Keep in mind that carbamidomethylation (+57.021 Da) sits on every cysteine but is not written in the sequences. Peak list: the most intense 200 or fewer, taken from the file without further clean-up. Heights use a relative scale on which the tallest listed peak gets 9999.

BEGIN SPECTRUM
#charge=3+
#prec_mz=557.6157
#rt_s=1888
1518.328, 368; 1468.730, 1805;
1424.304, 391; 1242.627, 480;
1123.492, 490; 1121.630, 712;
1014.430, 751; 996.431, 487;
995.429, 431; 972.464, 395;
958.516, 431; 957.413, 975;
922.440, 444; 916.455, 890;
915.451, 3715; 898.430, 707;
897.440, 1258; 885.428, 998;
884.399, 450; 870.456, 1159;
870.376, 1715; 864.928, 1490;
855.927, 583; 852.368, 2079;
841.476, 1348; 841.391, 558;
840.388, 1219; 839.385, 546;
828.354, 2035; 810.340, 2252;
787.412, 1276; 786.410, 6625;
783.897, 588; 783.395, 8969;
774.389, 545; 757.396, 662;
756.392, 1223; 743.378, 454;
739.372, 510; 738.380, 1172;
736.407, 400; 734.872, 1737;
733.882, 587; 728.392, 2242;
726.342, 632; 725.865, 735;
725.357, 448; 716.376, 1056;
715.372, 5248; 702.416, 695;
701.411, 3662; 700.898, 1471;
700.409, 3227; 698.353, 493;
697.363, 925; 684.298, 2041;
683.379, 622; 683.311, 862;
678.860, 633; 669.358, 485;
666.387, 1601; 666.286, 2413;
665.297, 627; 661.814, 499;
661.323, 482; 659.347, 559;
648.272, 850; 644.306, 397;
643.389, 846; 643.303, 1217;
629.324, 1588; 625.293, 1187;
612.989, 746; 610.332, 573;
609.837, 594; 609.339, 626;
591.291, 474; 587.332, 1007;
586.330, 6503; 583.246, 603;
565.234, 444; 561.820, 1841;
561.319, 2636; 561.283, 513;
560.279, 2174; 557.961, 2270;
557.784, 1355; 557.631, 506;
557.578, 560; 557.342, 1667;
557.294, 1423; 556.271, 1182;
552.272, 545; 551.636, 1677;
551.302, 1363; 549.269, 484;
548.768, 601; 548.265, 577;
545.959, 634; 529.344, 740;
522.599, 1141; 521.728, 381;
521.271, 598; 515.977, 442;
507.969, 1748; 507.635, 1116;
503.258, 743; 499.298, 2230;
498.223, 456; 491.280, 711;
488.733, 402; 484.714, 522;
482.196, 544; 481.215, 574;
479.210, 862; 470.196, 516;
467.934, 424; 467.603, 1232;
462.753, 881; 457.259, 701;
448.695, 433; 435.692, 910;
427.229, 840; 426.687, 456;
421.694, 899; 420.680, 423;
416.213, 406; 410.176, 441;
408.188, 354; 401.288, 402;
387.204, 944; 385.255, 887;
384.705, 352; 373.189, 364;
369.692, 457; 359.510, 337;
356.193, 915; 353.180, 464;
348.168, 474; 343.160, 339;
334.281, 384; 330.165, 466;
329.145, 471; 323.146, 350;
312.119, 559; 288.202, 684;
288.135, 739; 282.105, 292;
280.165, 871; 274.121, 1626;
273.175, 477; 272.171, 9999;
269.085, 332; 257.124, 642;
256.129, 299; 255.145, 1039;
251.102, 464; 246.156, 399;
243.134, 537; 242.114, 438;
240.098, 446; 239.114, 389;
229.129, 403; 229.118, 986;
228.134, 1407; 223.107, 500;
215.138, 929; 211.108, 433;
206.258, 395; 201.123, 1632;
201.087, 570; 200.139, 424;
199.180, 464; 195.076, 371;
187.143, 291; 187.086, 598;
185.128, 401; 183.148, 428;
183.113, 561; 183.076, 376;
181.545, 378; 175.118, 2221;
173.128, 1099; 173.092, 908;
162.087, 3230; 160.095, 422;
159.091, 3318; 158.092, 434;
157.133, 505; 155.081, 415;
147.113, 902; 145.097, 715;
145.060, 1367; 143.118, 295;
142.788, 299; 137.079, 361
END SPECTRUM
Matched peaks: y(1) 175.118, y(2) 272.171, y(3) 385.255, y(4) 499.298, y(5) 586.330, y(6) 715.372, y(7) 786.410, y(8) 915.451, b(2) 228.134, b(3) 356.193, b(4) 427.229, b(6) 643.303, b(7) 756.392, b(8) 885.428, y(1)-NH3 158.092, y(2)-NH3 255.145, y(6)-H2O 697.363, y(7)-H2O^2 384.705, y(8)-H2O 897.440, y(8)-NH3 898.430, b(2)-NH3 211.108, b(6)-H2O 625.293, b(7)-H2O 738.380, a(2) 200.139, a(7) 728.392, internal QAE 329.145, internal ESL 330.165, y(2) isotope 273.175, y(5) isotope 587.332, b(6) isotope 644.306, y(6) isotope 716.376, b(7) isotope 757.396, y(7) isotope 787.412, y(8) isotope 916.455
Matches:
  VQQAESLEAESNLPR - 0.99
Modifications: none
Calculated monoisotopic mass: 1669.8271 Da
Precursor error: -1.1 ppm
Intensity explained: 30%
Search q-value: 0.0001
Protein match: Transcription factor SOX-11 (SOX11, P35716)
Organism: Homo sapiens
Observed mass: 1669.825 Da
Order taken from the database: V1-Q2, E5-S6

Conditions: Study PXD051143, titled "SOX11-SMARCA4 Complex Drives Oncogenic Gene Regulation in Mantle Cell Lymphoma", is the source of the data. Organism of origin: Homo sapiens. The proteins underwent trypsin digestion. Instrument: Orbitrap Fusion Lumos; fragmentation: HCD.